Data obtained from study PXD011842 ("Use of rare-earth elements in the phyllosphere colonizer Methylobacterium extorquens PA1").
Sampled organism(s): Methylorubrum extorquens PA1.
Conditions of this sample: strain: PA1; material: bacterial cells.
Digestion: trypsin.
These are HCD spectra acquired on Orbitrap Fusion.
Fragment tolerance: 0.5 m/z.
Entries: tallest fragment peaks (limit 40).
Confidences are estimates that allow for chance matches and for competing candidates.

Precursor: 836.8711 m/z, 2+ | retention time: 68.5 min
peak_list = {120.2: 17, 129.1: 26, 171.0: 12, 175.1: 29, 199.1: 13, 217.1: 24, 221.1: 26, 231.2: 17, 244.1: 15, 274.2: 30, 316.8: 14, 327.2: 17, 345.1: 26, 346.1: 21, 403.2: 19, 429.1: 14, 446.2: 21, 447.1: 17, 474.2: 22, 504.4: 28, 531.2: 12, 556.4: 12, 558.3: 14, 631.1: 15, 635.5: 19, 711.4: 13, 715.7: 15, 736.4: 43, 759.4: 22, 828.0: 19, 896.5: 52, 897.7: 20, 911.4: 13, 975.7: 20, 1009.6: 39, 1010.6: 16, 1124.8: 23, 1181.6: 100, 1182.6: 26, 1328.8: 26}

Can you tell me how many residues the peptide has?
Peptide length = 15 residues.

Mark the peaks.
y1 +R 175.1 | y2 +V 274.2 | y3 +E 403.2 | y4 +T 504.4 | y5 +M 635.5 | y6 +T 736.4 | y7 +C(cam) 896.5 | y8 +L 1009.6 | y9 +D 1124.8 | y10 +G 1181.6 | y11 +F 1328.8 | y12^2+ +T 715.7 | b2 +GA 129.1 | b3 +D 244.1 | b4 +T 345.1 | b4-H2O 327.2 | b5-H2O 474.2 | b6-H2O 531.2 | b8-H2O 759.4 | p-H2O^2+ 828.0 | immonium F 120.2 | y8 isotope 1010.6 | y10 isotope 1182.6

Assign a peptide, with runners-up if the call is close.
GADTFGDLC(cam)TMTEVR
Est. probability: 0.99